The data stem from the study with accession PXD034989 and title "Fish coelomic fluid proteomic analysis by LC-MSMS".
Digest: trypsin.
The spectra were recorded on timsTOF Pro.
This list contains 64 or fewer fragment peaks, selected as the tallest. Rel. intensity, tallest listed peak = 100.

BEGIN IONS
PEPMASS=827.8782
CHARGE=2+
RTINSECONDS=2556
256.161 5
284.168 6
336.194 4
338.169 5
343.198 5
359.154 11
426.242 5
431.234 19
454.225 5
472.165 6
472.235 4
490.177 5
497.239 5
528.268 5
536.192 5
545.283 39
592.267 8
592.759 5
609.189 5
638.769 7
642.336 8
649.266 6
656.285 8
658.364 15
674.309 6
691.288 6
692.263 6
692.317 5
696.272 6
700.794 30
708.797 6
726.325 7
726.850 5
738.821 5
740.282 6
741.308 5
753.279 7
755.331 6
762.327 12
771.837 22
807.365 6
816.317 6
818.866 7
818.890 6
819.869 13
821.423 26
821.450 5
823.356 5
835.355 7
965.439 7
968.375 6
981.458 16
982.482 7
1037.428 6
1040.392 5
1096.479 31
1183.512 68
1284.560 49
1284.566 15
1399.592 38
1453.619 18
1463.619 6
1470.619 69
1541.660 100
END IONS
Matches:
1. IAADTSDC[Carbamidomethyl]YLNFHK	very strong
PTMs: carbamidomethylation on C8
Molecular formula: C72H107N19O24S
Calculated monoisotopic mass: 1653.7457 Da
Error: -2.3 ppm
Matched intensity: 63%
Bonds covered: 12 of 13
Residues whose order the peaks leave open: H13-K14
Fragment annotation: b3 (256.161) | y2 (284.168) | AADT internal (359.154) | y3 (431.234) | b5-H2O (454.225) | b5 (472.235) | y4 (545.283) | y9(2+) (592.267) | b7-H2O (656.285) | y5 (658.364) | b7 (674.309) | y11-H2O(2+) (691.288) | y13-H2O(2+) (762.327) | b8-H2O (816.317) | parent-H2O(2+) (818.866) | y6 (821.423) | y7 (981.458) | y8 (1096.479) | y9 (1183.512) | y10 (1284.566) | y11 (1399.592) | y12-NH3 (1453.619) | y12 (1470.619) | y13 (1541.660)